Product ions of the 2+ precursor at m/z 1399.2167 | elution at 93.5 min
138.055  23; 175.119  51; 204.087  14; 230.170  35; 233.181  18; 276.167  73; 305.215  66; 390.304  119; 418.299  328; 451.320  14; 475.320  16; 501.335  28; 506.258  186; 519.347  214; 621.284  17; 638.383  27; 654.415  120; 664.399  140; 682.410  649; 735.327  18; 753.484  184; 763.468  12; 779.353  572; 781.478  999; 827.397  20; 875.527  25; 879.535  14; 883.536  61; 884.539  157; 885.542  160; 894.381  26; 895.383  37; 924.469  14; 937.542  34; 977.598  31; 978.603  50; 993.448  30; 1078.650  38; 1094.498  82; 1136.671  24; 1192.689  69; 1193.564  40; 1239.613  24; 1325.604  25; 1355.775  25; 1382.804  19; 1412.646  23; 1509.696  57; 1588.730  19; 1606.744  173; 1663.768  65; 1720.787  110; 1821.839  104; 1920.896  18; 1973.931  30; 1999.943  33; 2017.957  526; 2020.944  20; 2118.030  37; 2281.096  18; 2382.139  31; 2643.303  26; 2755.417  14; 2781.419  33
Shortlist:
1. [TMTpro]-ITYVPVTGGPPSMVTVDGTDTETR (firm)
Intensity explained: 66% | Cleavages seen: 16 of 23 | Precursor neutral mass: 2796.419 Da
Fragment annotation:
138.055  23 = none; 175.119  51 = y1; 204.087  14 = none; 230.170  35 = none; 233.181  18 = none; 276.167  73 = y2; 305.215  66 = cleaved tag; 390.304  119 = a1; 418.299  328 = b1; 451.320  14 = none; 475.320  16 = none; 501.335  28 = b2-18; 506.258  186 = y4; 519.347  214 = b2; 621.284  17 = y5; 638.383  27 = none; 654.415  120 = a3; 664.399  140 = b3-18; 682.410  649 = b3; 735.327  18 = none; 753.484  184 = a4; 763.468  12 = b4-18; 779.353  572 = y7; 781.478  999 = b4; 827.397  20 = none; 875.527  25 = none; 879.535  14 = none; 883.536  61 = none; 884.539  157 = none; 885.542  160 = none; 894.381  26 = y8; 895.383  37 = none; 924.469  14 = none; 937.542  34 = none; 977.598  31 = b6; 978.603  50 = none; 993.448  30 = y9; 1078.650  38 = b7; 1094.498  82 = y10; 1136.671  24 = none; 1192.689  69 = b9; 1193.564  40 = y11; 1239.613  24 = none; 1325.604  25 = none; 1355.775  25 = none; 1382.804  19 = none; 1412.646  23 = none; 1509.696  57 = none; 1588.730  19 = y15-17; 1606.744  173 = none; 1663.768  65 = none; 1720.787  110 = none; 1821.839  104 = none; 1920.896  18 = none; 1973.931  30 = none; 1999.943  33 = y20-17; 2017.957  526 = none; 2020.944  20 = none; 2118.030  37 = none; 2281.096  18 = none; 2382.139  31 = none; 2643.303  26 = none; 2755.417  14 = none; 2781.419  33 = none

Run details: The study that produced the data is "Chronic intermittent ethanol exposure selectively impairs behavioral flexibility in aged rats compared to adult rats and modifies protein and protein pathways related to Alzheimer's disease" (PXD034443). The origin of the sample is Rattus norvegicus. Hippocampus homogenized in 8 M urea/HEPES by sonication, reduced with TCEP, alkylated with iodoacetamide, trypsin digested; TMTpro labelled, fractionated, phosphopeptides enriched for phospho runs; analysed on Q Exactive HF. Conditions of this sample: material: hippocampus; time: young adult (8 weeks old at start); tmt mix: ethanol gavage and water gavage rats; fraction: 3. The proteins had been digested by trypsin. For these measurements the instrument was Q Exactive HF.